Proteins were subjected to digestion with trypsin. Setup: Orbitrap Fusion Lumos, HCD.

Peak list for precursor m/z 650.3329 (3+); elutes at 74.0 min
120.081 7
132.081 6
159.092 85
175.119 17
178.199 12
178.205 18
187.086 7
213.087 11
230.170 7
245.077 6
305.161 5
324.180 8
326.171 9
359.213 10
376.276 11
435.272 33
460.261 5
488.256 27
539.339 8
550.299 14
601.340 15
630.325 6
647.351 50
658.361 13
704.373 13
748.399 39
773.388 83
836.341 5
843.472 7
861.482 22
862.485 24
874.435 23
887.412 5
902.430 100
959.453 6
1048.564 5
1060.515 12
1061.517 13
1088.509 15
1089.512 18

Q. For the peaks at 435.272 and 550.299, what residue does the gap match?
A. The gap is 115.027, which matches aspartate (D), residue mass 115.027.

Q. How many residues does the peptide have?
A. 14 residues.

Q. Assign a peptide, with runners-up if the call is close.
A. [+229.1629]-EELGDEWLTPDLFR
Estimated probability: 99%

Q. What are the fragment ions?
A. Imm-F 120.081 | Imm-W 159.092 | y1 175.119 | int PD 213.087 | intact tag 230.170 | int DE 245.077 | y2-NH3 305.161 | y5^2 324.180 | int PDL 326.171 | b1 359.213 | y3 435.272 | a2 460.261 | b2 488.256 | y4 550.299 | b3 601.340 | y5-NH3 630.325 | y5 647.351 | b4 658.361 | y6 748.399 | b5 773.388 | y7-H2O 843.472 | y7 861.482 | y7+i 862.485 | a6 874.435 | b6 902.430 | a7 1060.515 | a7+i 1061.517 | b7 1088.509 | b7+i 1089.512

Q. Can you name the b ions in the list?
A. b1, b2, b3, b4, b5, b6 and b7.

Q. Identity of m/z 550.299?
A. The ion y4 gives the peak at m/z 550.299; it corresponds to the last 4 residues (DLFR), charge 1+.

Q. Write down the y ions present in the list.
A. y1, y3, y4, y5, y6 and y7.

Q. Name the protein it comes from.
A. Deoxyribose-phosphate aldolase (Dera, Q91YP3), residues 274 to 287.